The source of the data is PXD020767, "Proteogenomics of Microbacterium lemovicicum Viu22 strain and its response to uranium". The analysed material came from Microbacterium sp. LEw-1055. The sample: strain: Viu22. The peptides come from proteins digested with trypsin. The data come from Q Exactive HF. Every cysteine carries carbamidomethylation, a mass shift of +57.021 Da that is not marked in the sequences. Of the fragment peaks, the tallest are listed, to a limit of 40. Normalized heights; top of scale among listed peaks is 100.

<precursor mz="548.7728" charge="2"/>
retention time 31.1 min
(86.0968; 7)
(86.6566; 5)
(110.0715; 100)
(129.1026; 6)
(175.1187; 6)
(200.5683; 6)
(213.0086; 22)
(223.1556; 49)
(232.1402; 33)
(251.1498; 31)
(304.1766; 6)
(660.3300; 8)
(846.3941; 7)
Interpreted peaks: 175.1187 y1 +R, 232.1402 y2 +G, 660.3300 y6, 846.3941 y8 +AD, 251.1498 b2 +HL, 304.1766 b3-H2O, 223.1556 a2, 86.0968 imm. L/I, 110.0715 imm. H
Match: HLADLEADGR
Confidence: 0.90
Lower-ranked matches: none
PTMs: none
Molecular formula: C45H73N15O17
Mass error: +0.1 ppm
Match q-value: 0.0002
Observed mass: 1095.531 Da
Residues the ladder does not order: H1-L2, A3-D4, L5-D8